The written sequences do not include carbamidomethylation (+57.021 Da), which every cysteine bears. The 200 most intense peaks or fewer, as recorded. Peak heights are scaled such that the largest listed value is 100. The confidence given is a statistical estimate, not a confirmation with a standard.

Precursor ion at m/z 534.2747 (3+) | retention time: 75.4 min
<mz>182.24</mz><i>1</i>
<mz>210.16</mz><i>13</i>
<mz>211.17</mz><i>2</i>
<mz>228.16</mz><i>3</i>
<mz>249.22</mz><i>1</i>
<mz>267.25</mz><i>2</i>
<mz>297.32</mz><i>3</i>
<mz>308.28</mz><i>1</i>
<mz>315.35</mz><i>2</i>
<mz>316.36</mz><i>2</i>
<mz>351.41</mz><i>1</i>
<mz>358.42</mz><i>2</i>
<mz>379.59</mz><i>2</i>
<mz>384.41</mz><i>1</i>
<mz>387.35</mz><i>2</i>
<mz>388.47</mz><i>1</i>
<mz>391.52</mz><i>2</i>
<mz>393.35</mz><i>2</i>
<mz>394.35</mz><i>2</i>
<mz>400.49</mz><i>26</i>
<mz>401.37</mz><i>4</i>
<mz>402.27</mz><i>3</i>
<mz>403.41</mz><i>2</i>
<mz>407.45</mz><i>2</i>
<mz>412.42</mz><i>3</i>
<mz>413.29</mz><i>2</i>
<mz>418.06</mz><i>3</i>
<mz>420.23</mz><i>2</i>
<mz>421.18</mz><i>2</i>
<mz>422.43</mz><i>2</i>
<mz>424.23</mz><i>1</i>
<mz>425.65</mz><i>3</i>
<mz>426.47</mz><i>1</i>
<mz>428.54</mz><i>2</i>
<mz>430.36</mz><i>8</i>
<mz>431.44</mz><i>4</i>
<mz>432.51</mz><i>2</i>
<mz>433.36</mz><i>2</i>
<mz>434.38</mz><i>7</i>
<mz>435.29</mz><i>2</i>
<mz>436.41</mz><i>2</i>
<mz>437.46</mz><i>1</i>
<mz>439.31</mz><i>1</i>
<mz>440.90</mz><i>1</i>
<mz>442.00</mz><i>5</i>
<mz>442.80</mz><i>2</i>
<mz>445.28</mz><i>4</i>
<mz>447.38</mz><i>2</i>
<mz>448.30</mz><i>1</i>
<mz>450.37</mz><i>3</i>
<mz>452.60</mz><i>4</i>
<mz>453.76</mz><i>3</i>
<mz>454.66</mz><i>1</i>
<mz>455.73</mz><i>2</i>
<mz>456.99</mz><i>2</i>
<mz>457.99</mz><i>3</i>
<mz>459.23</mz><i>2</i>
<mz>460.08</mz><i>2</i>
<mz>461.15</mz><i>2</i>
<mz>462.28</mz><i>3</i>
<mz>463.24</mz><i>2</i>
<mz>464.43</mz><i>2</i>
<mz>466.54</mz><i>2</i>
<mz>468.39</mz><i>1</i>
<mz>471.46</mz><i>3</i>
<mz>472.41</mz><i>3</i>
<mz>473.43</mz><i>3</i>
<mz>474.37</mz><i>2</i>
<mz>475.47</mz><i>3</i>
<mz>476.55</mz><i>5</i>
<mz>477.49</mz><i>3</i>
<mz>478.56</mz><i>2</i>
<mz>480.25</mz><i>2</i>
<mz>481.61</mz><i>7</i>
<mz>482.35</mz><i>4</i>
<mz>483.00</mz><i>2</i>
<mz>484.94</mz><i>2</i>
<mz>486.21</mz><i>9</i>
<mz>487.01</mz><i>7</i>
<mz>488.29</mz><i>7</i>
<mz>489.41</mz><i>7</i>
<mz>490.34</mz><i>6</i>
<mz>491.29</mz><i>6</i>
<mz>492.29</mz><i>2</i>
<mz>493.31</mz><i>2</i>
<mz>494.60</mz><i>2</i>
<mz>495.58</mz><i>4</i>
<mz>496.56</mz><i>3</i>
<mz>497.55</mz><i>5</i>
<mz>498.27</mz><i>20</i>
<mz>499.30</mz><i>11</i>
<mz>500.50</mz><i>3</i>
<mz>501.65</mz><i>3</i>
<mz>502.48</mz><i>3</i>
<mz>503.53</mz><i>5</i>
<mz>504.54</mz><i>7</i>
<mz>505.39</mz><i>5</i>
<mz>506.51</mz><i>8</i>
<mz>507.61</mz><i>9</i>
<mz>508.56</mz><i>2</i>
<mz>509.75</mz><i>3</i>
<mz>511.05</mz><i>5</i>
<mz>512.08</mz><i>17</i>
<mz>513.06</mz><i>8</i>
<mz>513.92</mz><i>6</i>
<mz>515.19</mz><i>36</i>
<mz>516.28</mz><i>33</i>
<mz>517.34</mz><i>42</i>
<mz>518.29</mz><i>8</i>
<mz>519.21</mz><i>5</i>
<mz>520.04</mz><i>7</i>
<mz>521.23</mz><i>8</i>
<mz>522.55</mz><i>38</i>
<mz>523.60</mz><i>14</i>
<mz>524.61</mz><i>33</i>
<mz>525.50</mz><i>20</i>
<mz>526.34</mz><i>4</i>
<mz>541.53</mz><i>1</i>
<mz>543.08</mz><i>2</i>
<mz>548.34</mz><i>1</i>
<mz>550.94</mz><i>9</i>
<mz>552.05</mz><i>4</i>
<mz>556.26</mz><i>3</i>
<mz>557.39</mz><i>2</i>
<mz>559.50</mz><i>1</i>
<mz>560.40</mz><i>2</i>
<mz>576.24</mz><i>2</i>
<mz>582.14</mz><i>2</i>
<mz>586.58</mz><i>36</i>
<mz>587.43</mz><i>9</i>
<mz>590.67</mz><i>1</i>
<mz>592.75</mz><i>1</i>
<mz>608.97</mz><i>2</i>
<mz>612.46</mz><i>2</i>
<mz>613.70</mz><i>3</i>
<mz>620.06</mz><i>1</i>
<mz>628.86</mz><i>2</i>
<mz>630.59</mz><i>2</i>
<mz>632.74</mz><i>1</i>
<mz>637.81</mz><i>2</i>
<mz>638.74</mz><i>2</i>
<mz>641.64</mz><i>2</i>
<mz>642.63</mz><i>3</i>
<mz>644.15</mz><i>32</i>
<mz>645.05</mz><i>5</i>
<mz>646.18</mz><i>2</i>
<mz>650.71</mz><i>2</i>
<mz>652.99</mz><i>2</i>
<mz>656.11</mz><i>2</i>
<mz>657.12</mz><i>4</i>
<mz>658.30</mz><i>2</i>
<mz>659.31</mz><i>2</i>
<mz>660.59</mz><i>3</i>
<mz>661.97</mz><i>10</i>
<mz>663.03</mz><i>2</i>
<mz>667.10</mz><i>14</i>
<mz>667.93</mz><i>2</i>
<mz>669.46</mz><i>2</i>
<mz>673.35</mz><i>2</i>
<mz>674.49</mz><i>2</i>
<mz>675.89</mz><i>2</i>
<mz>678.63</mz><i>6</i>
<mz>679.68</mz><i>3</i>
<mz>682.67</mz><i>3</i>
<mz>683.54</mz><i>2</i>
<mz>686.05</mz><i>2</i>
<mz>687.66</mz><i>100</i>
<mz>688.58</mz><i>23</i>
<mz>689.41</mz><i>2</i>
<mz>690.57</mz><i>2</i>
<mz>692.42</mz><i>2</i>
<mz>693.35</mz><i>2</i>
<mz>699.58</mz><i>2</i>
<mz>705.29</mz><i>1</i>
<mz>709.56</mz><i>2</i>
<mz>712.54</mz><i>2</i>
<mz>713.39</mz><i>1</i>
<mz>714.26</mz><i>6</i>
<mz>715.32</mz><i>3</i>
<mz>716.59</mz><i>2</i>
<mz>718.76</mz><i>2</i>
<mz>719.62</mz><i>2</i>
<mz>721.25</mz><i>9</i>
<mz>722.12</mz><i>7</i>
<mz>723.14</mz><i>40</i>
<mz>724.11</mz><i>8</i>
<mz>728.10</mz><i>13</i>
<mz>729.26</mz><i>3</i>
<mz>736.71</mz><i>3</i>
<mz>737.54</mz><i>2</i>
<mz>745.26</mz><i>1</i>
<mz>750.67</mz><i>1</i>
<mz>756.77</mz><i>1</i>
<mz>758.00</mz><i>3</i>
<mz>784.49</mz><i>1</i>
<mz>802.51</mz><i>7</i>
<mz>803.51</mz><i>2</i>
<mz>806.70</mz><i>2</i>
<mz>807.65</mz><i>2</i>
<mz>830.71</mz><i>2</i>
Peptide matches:
- (+27.99)-KASDAEGDVAALNRR: 80%
- K(+27.99)ASDAEGDVAALNRR: 5%
From protein: Isoform 2 of Tropomyosin alpha-4 chain (TPM4, P67936-2)
Protein positions: 77-91
Organism: Homo sapiens
Observed mass: 1599.802 Da
Labelled peaks, assuming the first: 445.28 (y3) | 400.49 (y7(2+)) | 486.21 (y9(2+)) | 550.94 (y10(2+)) | 586.58 (y11(2+)) | 644.15 (y12(2+)) | 687.66 (y13(2+)) | 723.14 (y14(2+)) | 228.16 (b2) | 522.55 (b11(2+)) | 210.16 (b2-18)

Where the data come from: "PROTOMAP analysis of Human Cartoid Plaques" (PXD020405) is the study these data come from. Taxon: Homo sapiens. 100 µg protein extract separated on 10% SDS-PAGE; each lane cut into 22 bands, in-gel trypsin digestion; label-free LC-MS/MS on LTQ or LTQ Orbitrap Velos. Sample conditions: material: carotid atherosclerotic plaque tissue; clinical group: carotid atherosclerosis; method: SDS-PAGE in-gel tryptic digest, label-free LC-MS/MS; fraction: gel band 14. The protease used was trypsin. Spectra were acquired by CID fragmentation. Fragments were measured at unit resolution, so match them within 0.5 m/z.